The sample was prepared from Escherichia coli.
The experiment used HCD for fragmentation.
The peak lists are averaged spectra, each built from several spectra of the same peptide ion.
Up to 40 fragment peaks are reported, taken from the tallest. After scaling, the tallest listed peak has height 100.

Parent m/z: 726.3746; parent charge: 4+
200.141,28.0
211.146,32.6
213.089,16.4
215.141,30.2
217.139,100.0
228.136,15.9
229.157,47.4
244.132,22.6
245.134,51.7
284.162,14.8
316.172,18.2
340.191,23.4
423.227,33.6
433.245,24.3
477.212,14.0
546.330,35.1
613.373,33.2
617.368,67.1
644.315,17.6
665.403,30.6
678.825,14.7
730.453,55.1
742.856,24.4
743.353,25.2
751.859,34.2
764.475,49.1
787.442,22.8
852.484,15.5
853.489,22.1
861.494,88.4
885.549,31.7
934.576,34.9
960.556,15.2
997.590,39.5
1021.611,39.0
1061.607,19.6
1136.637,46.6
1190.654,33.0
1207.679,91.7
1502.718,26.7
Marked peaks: 433.245 (y(4)); 546.330 (y(5)); 617.368 (y(6)); 730.453 (y(7)); 861.494 (y(8)); 960.556 (y(9)); 1061.607 (y(10)); 1190.654 (y(11)); 477.212 (b(4)); 644.315 (b(11)(2+)); 1502.718 (b(13)); 751.859 (b(13)(2+)); 200.141 (y(2)-H2O); 678.825 (b(12)-H2O(2+)); 742.856 (b(13)-H2O(2+)); 743.353 (b(13)-NH3(2+)); 316.172 (internal-MLA); 340.191 (internal-PIE)
Suggested sequence: FSQNPAYHTQLSQPIETVMLALNTAK (90%)
Mods: none | Molecular formula: C129H204N34O40S | Monoisotopic mass: 2901.4695 Da | Explained intensity: 41% | From protein: Nickel-binding periplasmic protein (nikA, P33590) | Residues: 254-279 | Taxon: Escherichia coli